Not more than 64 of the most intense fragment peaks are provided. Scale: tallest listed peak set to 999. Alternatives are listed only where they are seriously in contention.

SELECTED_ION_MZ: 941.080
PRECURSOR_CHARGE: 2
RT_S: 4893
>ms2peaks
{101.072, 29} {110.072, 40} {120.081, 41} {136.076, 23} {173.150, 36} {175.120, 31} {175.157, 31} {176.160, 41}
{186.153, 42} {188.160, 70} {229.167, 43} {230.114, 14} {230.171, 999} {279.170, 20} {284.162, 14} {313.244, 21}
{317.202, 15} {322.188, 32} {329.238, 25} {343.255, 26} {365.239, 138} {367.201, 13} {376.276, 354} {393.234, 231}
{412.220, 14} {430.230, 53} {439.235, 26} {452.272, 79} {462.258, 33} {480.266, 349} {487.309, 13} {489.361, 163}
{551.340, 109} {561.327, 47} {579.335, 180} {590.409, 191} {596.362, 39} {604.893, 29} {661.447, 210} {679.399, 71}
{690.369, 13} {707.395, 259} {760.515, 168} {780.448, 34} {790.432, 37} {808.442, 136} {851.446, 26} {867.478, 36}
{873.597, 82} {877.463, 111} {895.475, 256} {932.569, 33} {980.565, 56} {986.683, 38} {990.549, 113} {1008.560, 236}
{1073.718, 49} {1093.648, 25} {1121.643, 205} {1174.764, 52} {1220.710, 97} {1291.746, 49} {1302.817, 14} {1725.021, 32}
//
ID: [+229.1629]-YSVQTSLIVATLK[+229.1629]
Match confidence: 99%
Theoretical neutral mass: 1880.1388 Da
Bonds covered: 12 of 12
Protein's organism: Mus musculus
Precursor neutral mass: 1880.145 Da
Fragment assignments: y1 +K[+229.1629] at 376.276, y2 +L at 489.361, y3 +T at 590.409, y4 +A at 661.447, y5 +V at 760.515, y6 +I at 873.597, y7 +L at 986.683, y8 +S at 1073.718, y9 +T at 1174.764, y10 +Q at 1302.817, b1 +[+229.1629]-Y at 393.234, b2 +S at 480.266, b3 +V at 579.335, b4 +Q at 707.395, b5 +T at 808.442, b6 +S at 895.475, b7 +L at 1008.560, b8 +I at 1121.643, b9 +V at 1220.710, b10 +A at 1291.746, b2-H2O at 462.258, b3-H2O at 561.327, b4-NH3 at 690.369, b5-H2O at 790.432, b6-H2O at 877.463, b7-H2O at 990.549, a1 at 365.239, a2 at 452.272, a3 at 551.340, a4 at 679.399, a5 at 780.448, a6 at 867.478, a7 at 980.565, a8 at 1093.648, precursor-NH3++ at 932.569, int(QT) at 230.114, int(QTSL) at 430.230, imm. Q at 101.072, imm. Y at 136.076, tag ion at 230.171

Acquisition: The biological material was derived from Mus musculus. Peptides were generated by digestion with trypsin. Instrument of acquisition: Q Exactive HF.